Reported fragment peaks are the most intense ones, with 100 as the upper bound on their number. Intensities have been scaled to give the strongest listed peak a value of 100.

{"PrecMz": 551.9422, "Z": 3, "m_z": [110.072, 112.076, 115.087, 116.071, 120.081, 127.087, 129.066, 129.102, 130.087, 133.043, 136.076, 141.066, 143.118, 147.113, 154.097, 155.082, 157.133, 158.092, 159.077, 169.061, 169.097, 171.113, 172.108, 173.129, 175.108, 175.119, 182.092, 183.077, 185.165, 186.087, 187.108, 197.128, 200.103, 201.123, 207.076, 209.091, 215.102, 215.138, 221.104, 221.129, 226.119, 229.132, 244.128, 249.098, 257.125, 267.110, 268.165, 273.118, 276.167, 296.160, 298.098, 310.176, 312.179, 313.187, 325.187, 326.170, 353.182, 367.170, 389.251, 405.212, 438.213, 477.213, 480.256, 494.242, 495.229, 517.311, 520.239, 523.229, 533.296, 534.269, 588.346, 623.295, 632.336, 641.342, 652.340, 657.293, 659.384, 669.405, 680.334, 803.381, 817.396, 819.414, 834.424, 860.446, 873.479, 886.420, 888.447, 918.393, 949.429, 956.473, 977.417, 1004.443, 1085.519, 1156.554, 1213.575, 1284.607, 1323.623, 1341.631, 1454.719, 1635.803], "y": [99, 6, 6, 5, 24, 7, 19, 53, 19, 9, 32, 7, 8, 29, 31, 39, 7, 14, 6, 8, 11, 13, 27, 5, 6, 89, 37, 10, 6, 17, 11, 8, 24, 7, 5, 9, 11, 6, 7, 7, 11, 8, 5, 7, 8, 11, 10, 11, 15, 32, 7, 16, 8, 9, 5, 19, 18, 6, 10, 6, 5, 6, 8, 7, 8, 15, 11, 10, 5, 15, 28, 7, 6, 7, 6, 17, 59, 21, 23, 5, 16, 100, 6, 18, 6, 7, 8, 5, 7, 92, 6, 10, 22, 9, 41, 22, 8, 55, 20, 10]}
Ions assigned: 175.119: y(1) +R; 276.167: y(2) +T; 389.251: y(3) +L; 517.311: y(4) +Q; 588.346: y(5) +A; 659.384: y(6) +A; 819.414: y(7) +C[+57.0215]; 956.473: y(8) +H; 1085.519: y(9) +E; 1156.554: y(10) +A; 1213.575: y(11) +G; 1284.607: y(12) +A; 1341.631: y(13) +G; 1454.719: y(14) +L; 200.103: b(2) +QA; 313.187: b(3) +L; 158.092: y(1)-NH3; 1323.623: y(13)-H2O; 182.092: b(2)-H2O; 183.077: b(2)-NH3; 296.160: b(3)-NH3; 353.182: b(4)-NH3; 480.256: b(6)-H2O; 680.334: b(8)-H2O; 817.396: b(9)-H2O; 977.417: b(10)-H2O; 172.108: a(2); 129.066: internal GA; 143.118: internal LG-CO; 171.113: internal LG; 186.087: internal GAG; 197.128: internal LT-H2O; 215.138: internal LT; 249.098: internal EH-H2O; 257.125: internal GAGA; 267.110: internal EH; 298.098: internal HC[+57.0215]; 110.072: immonium H; 133.043: immonium C(cam)
Leading candidate: QALGAGAEHC[+57.0215]AAQLTR - firm, 99%
Molecular formula: C67H112N24O23S | Calculated mass: 1652.8053 Da | Error: -0.3 ppm | Matched intensity: 60% | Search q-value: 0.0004 | Neutral mass: 1652.805 Da | Order taken from the database: Q1-A2

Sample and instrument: Species listed for the study: Spodoptera frugiperda and Trichoplusia ni. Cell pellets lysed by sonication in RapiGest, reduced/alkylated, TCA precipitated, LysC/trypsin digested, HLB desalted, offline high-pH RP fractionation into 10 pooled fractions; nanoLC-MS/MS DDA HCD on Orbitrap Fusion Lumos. The protease here was trypsin. Fragments with a clear isotope pattern were recalculated as singly charged ions.